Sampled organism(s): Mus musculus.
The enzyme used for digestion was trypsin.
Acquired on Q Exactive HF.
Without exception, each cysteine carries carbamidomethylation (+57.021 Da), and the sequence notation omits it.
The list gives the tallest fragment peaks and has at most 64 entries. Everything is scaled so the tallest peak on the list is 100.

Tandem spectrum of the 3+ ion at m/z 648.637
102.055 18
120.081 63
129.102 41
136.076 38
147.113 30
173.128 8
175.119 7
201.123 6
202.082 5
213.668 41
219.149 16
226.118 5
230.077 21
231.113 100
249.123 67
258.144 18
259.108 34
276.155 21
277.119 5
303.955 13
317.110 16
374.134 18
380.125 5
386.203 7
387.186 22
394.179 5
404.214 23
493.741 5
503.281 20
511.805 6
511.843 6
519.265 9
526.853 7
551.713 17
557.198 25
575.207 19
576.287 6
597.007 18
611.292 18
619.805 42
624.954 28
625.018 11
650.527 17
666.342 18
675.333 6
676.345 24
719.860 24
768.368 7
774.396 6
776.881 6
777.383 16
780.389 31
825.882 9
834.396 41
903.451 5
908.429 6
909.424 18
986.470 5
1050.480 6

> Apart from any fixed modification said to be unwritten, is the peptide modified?
No modifications to list.

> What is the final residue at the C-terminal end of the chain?
That is lysine (K).

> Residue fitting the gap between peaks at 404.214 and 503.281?
The two peaks differ by 99.067; this matches valine (V), residue mass 99.068.

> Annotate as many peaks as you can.
102.055 (a1); 120.081 (immonium F); 129.102 (y1-H2O); 136.076 (immonium Y); 147.113 (y1); 173.128 (internal SL-CO); 201.123 (internal SL); 202.082 (internal NS); 230.077 (internal DN); 249.123 (a2); 258.144 (y2-H2O); 259.108 (b2-H2O); 276.155 (y2); 277.119 (b2); 317.110 (internal DNS); 374.134 (b3-H2O); 386.203 (y3-H2O); 387.186 (y3-NH3); 404.214 (y3); 503.281 (y4); 519.265 (y8²⁺); 575.207 (b5-H2O); 576.287 (y9²⁺); 611.292 (y10-NH3²⁺); 619.805 (y10²⁺); 666.342 (y5); 676.345 (y11²⁺); 719.860 (y12²⁺); 768.368 (y13-NH3²⁺); 776.881 (y13²⁺); 780.389 (y6); 834.396 (y14²⁺); 909.424 (y7)

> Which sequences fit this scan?
EFDNSLSNKENYVQEK
Confidence: 99%

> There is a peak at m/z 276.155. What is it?
Peak m/z 276.155 -> y2: the last 2 residues (EK), charge 1+.

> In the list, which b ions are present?
b2.